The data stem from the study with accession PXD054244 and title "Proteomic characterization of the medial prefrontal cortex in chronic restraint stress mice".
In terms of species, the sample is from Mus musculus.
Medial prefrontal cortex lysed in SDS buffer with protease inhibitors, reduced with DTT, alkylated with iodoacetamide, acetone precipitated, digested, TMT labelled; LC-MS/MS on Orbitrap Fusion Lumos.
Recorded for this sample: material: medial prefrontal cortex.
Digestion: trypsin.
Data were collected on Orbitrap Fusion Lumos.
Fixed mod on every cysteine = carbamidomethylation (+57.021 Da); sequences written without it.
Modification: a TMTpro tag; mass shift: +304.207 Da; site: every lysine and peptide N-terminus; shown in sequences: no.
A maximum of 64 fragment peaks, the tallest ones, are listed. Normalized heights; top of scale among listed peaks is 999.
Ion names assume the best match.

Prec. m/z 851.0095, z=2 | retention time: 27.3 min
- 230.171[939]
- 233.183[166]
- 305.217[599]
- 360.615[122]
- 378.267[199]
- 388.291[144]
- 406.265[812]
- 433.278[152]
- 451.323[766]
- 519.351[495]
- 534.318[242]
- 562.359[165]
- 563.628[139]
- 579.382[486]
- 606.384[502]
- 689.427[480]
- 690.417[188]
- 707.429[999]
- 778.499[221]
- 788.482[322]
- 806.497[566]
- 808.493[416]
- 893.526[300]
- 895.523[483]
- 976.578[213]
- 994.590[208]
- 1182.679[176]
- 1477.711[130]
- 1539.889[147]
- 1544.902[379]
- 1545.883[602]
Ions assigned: 451.323 (y1+) | 579.382 (y2+) | 808.493 (y4+) | 895.523 (y5+) | 1182.679 (y8+) | 406.265 (b1+) | 519.351 (b2+) | 606.384 (b3+) | 707.429 (b4+) | 806.497 (b5+) | 893.526 (b6+) | 994.590 (b7+) | 562.359 (y2-NH3+) | 690.417 (y3-NH3+) | 689.427 (b4-H2O+) | 788.482 (b5-H2O+) | 976.578 (b7-H2O+) | 378.267 (a1+) | 305.217 (whole tag)
Ranked matches:
  TLSTVSTQQK (0.99)
PTMs: only the fixed ones
Calculated mass: 1699.9965 Da
Precursor mass error: +4.6 ppm
Intensity explained: 71%
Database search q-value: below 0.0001
From protein: Golgin subfamily A member 2 (Golga2, Q921M4)
Position in protein: 271-280
Precursor neutral mass: 1700.004 Da
Residues the ladder does not order: none